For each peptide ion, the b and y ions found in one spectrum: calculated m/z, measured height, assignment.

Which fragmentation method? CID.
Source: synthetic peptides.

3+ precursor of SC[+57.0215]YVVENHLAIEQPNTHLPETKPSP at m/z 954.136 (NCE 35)
300.155 17 y3
378.200 1 y7²⁺
411.133 12 b3
428.250 5 y4
495.211 1 b8²⁺
503.272 1 y9²⁺
510.202 17 b4
529.298 17 y5
551.753 1 b9²⁺
553.796 1 y10²⁺
587.271 1 b10²⁺
609.270 7 b5
610.817 3 y11²⁺
643.814 3 b11²⁺
658.341 3 y6
659.344 39 y12²⁺
708.335 7 b12²⁺
723.373 6 y13²⁺
738.313 5 b6
755.393 100 y7
772.364 6 b13²⁺
787.894 19 y14²⁺
844.436 18 y15²⁺
852.356 6 b7
868.477 26 y8
877.912 5 b15²⁺
879.955 28 y16²⁺
936.497 46 y17²⁺
989.415 16 b8
996.965 41 b17²⁺
1005.026 21 y18²⁺
1005.536 25 y9
1062.048 43 y19²⁺
1102.034 3 b19²⁺
1102.499 24 b9
1106.584 4 y10
1173.536 27 b10
1217.079 31 b21²⁺
1220.627 4 y11
1225.637 51 y22²⁺
1286.620 33 b11
1317.680 26 y12
1373.169 1 b24²⁺
1415.662 47 b12
1445.738 3 y13
1543.721 37 b13
1574.781 5 y14
1687.865 1 y15
1754.817 1 b15
1758.902 1 y16
1855.864 1 b16
1871.986 1 y17
1992.923 1 b17

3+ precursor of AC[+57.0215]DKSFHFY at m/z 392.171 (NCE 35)
182.081 14 y1
232.075 15 b2
238.102 2 b4²⁺
281.618 2 b5²⁺
307.142 1 y4²⁺
329.150 21 y2
347.102 6 b3
350.658 12 y5²⁺
355.152 1 b6²⁺
414.706 13 y6²⁺
423.682 30 b7²⁺
466.208 3 y3
472.219 88 y7²⁺
475.197 5 b4
497.216 20 b8²⁺
552.234 100 y8²⁺
562.229 1 b5
613.277 5 y4
700.309 6 y5
709.297 1 b6
828.404 1 y6
846.356 1 b7
943.431 1 y7

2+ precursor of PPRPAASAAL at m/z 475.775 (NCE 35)
132.102 1 y1
195.113 1 b2
203.139 11 y2
260.156 1 b5²⁺
361.208 8 y4
378.722 1 y8²⁺
410.227 100 b9²⁺
427.248 2 y9²⁺
432.245 1 y5
448.267 1 b4
503.282 1 y6
519.304 3 b5
590.341 10 b6
600.335 2 y7
677.373 7 b7
748.410 40 b8
756.436 1 y8
819.447 22 b9
853.489 6 y9

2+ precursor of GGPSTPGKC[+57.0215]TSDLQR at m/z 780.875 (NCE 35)
299.135 1 b4
303.178 1 y2
400.183 3 b5
416.262 21 y3
440.203 1 y7²⁺
472.219 1 b10²⁺
497.235 1 b6
504.251 1 y8²⁺
515.735 1 b11²⁺
531.289 1 y4
532.761 1 y9²⁺
554.257 1 b7
573.248 1 b12²⁺
581.288 35 y10²⁺
618.321 3 y5
629.790 1 b13²⁺
631.812 9 y11²⁺
675.328 1 y12²⁺
682.352 1 b8
693.820 1 b14²⁺
719.368 6 y6
723.854 20 y13²⁺
752.365 3 y14²⁺
842.383 1 b9
879.399 20 y7
943.430 2 b10
1007.494 4 y8
1030.462 1 b11
1064.515 6 y9
1145.489 17 b12
1161.568 100 y10
1258.573 1 b13
1262.616 4 y11
1349.648 2 y12
1386.632 3 b14
1446.701 1 y13

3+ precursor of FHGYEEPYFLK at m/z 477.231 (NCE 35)
147.113 1 y1
253.113 1 b4²⁺
260.197 2 y2
285.135 2 b2
317.635 7 b5²⁺
334.194 100 y5²⁺
342.156 1 b3
382.156 65 b6²⁺
398.716 2 y6²⁺
407.265 5 y3
430.682 8 b7²⁺
463.237 1 y7²⁺
505.219 4 b4
544.769 1 y8²⁺
570.329 8 y4
573.279 1 y9²⁺
585.748 2 b9²⁺
634.262 10 b5
667.381 75 y5
763.305 37 b6
796.424 3 y6
860.357 1 b7
925.467 1 y7
1023.421 1 b8
1170.489 1 b9

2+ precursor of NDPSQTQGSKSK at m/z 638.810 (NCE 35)
230.077 1 b2
234.145 1 y2
327.130 1 b3
362.240 1 y3
368.203 1 y7²⁺
414.162 1 b4
432.233 1 y8²⁺
449.272 1 y4
475.749 1 y9²⁺
506.293 4 y5
522.241 1 b10²⁺
524.275 100 y10²⁺
542.221 1 b5
581.789 3 y11²⁺
643.268 1 b6
735.400 3 y7
771.327 1 b7
828.348 1 b8
863.458 1 y8
915.380 1 b9
950.490 1 y9
1043.475 1 b10
1047.543 4 y10
1130.507 1 b11
1162.570 1 y11

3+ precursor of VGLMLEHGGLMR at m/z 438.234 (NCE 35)
157.097 5 b2
175.119 1 y1
210.125 1 y3²⁺
267.147 1 y5²⁺
270.181 5 b3
306.159 1 y2
335.676 3 y6²⁺
390.707 1 b7²⁺
400.198 6 y7²⁺
401.222 3 b4
447.729 1 b9²⁺
456.740 21 y8²⁺
476.265 1 y4
504.271 1 b10²⁺
514.306 2 b5
522.260 32 y9²⁺
533.286 2 y5
569.791 1 b11²⁺
578.802 58 y10²⁺
607.313 100 y11²⁺
643.348 1 b6
670.345 1 y6
780.407 1 b7
799.388 1 y7
837.429 1 b8
894.450 1 b9
912.472 1 y8
1007.534 1 b10

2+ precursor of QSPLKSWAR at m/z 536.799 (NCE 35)
175.119 9 y1
216.098 3 b2
246.156 3 y2
260.137 7 y4²⁺
313.151 1 b3
321.184 1 b6²⁺
324.185 2 y5²⁺
414.224 3 b7²⁺
426.235 3 b4
429.253 31 y7²⁺
432.235 7 y3
472.769 8 y8²⁺
519.267 100 y4
554.330 2 b5
641.362 4 b6
647.362 6 y5
760.446 3 y6
827.441 2 b7
857.499 24 y7
898.478 9 b8
944.531 10 y8

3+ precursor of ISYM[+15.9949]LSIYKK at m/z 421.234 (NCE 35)
138.108 1 y2²⁺
147.113 1 y1
201.123 4 b2
219.639 1 y3²⁺
275.208 1 y2
276.181 1 y4²⁺
319.697 1 y5²⁺
376.239 1 y6²⁺
438.271 2 y3
449.757 1 y7²⁺
511.222 1 b4
531.289 53 y8²⁺
551.355 2 y4
558.294 1 b9²⁺
574.805 100 y9²⁺
624.306 1 b5
638.387 1 y5
711.338 1 b6
751.471 1 y6
824.422 1 b7
898.507 1 y7
987.486 1 b8

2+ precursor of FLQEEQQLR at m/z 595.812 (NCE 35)
175.119 7 y1
261.160 22 b2
272.664 1 y4²⁺
288.203 21 y2
337.185 1 y5²⁺
389.218 22 b3
401.706 1 y6²⁺
416.262 28 y3
465.736 100 y7²⁺
518.261 16 b4
522.278 19 y8²⁺
544.320 41 y4
647.304 16 b5
673.363 40 y5
775.362 11 b6
802.405 93 y6
903.421 13 b7
930.464 79 y7
1016.505 19 b8
1043.548 2 y8